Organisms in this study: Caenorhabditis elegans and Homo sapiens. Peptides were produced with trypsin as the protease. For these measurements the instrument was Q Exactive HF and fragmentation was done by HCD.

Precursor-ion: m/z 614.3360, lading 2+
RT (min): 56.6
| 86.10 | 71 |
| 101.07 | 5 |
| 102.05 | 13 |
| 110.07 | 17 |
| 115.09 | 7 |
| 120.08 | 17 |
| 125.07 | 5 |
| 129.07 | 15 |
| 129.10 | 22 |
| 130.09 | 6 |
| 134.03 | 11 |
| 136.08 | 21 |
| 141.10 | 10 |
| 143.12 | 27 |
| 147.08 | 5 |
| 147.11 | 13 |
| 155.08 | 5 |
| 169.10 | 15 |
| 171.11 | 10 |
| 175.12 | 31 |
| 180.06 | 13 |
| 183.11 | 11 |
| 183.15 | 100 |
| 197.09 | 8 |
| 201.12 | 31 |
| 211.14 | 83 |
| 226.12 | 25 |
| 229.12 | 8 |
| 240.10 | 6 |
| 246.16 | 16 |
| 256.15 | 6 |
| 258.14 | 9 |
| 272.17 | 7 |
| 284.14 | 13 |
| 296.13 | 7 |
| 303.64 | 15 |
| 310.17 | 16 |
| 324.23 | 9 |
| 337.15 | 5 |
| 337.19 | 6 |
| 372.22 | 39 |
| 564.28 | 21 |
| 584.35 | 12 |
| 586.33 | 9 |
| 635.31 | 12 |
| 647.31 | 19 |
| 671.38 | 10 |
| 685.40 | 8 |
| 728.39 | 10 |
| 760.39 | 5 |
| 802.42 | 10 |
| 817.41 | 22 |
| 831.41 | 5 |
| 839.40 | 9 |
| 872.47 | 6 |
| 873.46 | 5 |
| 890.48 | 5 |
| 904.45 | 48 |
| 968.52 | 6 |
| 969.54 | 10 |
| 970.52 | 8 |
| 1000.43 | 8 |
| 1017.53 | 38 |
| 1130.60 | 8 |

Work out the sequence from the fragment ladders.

Precursor: m/z 614.3360; charge: 2+; neutral mass: 1226.657 Da.

The y series goes from the C-terminus, and its starting value is water plus a proton (19.018):
y1 175.12: +156.10 = R
y2 246.16: +71.04 = A
y 647.31: +401.15 = a gap (residues unknown)
y 760.39: +113.08 = L/I
y 817.41: +57.02 = G
y 904.45: +87.04 = S
y 1017.53: +113.08 = L/I
y 1130.60: +113.07 = L/I
The gap from the last y ion to the whole peptide (MH+) is 97.06, which corresponds to P

We read the b series from the N-terminus, starting from a proton (1.007):
b2 211.14: +210.13 = a gap, perhaps L/I + P
b3 324.23: +113.09 = L/I

Putting the steps together: PLLSGL{401.15}AR. This is not a full sequence. L is written for L/I.

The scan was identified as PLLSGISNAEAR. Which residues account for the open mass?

401.15: SNAE, 401.155 by calculation
Calculated mass 1226.662 Da; observed 1226.657 Da.

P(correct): 99%
Identified fragments: 86.10 -> imm L/I, 102.05 -> imm E, 143.12 -> int(GI-CO), 171.11 -> int(GI), 175.12 -> y1, 183.11 -> int(LS-H2O), 183.15 -> a2, 201.12 -> int(LS), 211.14 -> b2, 246.16 -> y2, 258.14 -> int(LSG), 324.23 -> b3, 647.31 -> y6, 760.39 -> y7, 817.41 -> y8, 904.45 -> y9, 1017.53 -> y10, 1130.60 -> y11